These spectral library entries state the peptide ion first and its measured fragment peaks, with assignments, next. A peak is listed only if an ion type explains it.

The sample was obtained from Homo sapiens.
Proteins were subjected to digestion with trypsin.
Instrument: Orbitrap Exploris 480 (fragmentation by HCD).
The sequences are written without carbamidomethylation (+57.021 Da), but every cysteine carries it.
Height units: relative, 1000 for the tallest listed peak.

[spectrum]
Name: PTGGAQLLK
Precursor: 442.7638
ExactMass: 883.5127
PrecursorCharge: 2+
* 129.103 (510) y1-H2O
* 130.087 (275) y1-NH3
* 147.113 (399) y1
* 159.077 (83) internal TG
* 171.113 (821) a2
* 181.097 (52) b2-H2O
* 186.088 (90) internal GGA
* 199.109 (206) b2
* 242.152 (68) internal QL
* 260.198 (188) y2
* 314.148 (177) internal GGAQ
* 373.283 (147) y3
* 384.189 (85) b5
* 494.235 (52) b6-H2O
* 501.344 (91) y4
* 512.248 (221) b6
* 625.332 (141) b7
* 629.399 (117) y6
* 686.423 (702) y7
* 787.470 (1000) y8
How sure: confident

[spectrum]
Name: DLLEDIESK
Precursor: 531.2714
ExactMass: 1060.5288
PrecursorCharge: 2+
* 129.103 (85) y1-H2O
* 130.087 (47) y1-NH3
* 147.113 (60) y1
* 201.124 (1000) a2
* 215.140 (56) internal LE-CO
* 229.119 (263) b2
* 234.146 (206) y2
* 243.135 (73) internal LE
* 245.078 (39) internal ED
* 345.179 (85) y3-H2O
* 358.163 (163) internal LED
* 363.189 (92) y3
* 476.272 (120) y4
* 487.205 (34) internal EDIE
* 591.298 (147) y5
* 702.334 (79) y6-H2O
* 720.342 (270) y6
* 833.427 (314) y7
How sure: confident